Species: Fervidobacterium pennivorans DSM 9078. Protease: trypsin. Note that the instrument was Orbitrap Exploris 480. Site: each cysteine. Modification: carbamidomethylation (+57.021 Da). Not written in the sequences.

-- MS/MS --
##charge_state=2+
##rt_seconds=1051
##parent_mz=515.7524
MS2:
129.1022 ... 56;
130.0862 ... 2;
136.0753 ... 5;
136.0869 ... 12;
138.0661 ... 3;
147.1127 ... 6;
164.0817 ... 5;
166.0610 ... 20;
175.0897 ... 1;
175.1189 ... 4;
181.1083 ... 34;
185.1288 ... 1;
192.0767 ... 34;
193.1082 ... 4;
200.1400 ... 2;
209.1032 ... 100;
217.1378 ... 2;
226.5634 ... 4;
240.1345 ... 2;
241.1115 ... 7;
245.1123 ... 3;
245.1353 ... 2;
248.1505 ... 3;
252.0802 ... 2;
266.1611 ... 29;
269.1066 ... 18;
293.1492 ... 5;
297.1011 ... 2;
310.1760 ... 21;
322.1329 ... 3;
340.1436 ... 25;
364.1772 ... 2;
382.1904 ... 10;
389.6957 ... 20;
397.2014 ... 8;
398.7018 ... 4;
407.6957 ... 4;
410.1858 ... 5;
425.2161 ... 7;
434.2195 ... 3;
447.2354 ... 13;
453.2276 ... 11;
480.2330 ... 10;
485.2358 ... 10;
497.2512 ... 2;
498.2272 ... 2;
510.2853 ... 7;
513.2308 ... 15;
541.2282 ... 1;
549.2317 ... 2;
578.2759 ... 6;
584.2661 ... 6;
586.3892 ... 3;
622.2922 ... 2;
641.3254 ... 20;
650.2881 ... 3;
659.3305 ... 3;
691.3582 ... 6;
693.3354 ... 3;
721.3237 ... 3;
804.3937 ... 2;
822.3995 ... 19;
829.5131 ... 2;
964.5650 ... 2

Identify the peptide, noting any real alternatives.
AHMIMHKY
Posterior probability: 99%

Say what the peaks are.
b2 = 209.1032; a2 = 181.1083; int(HK) = 266.1611; b3 = 340.1436; y2 = 310.1760; y6 = 822.3995; int(HM) = 269.1066; int(HMIM) = 513.2308; y3 = 447.2354; b4 = 453.2276; int(HMI) = 382.1904; y7++ = 480.2330; int(MHK) = 397.2014; int(HM-CO) = 241.1115; b7++ = 425.2161; int(IMHK) = 510.2853; b5 = 584.2661; y4 = 578.2759; y5 = 691.3582; immonium Y = 136.0753; y2-NH3 = 293.1492; b6 = 721.3237; b3-H2O = 322.1329; a6 = 693.3354

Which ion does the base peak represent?
m/z: 209.1032 | Ion: b2 | Description: the first 2 residues (AH), charge 1+

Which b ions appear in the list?
b2, b3, b4, b5, b6 and b7.